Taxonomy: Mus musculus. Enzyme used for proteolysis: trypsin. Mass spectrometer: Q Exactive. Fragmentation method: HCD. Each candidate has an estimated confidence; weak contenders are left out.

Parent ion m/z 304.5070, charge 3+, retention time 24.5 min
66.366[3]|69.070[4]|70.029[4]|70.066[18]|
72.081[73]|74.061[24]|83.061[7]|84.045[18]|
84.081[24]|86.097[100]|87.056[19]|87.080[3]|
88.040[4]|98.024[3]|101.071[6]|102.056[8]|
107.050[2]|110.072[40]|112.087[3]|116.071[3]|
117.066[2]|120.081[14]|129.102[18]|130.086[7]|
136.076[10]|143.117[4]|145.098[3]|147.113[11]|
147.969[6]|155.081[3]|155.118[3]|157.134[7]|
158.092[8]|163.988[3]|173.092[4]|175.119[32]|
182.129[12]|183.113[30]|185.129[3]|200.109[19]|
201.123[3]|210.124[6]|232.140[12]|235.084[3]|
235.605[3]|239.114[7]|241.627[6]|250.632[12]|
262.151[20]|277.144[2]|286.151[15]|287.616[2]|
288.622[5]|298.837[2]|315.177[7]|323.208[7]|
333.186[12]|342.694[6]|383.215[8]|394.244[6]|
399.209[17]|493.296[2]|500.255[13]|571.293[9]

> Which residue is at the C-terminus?
Arginine, i.e. R.

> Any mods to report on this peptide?
No, none to report.

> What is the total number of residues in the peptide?
A total of 8 residues.

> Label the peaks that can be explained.
y1+ = 175.12; y2+ = 262.15; y3+ = 399.21; y3++ = 200.11; y4+ = 500.26; y4++ = 250.63; y5+ = 571.29; y5++ = 286.15; y6++ = 342.69; y1-NH3+ = 158.09; y4-H2O++ = 241.63; y5-H2O++ = 277.14; b2-H2O+ = 210.12; b3-H2O+ = 323.21; b4-H2O+ = 394.24; a1+ = 101.07; int AT-CO = 145.10; int AT-H2O = 155.08; int LA-CO = 157.13; int AT = 173.09; int LA = 185.13; int TH = 239.11; immonium V = 72.08; immonium T = 74.06; immonium Q-NH3 = 84.05; immonium L/I = 86.10; immonium H = 110.07; immonium R-NH3 = 112.09

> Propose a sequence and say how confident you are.
QVLATHSR [0.99]

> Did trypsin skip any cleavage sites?
Zero missed sites.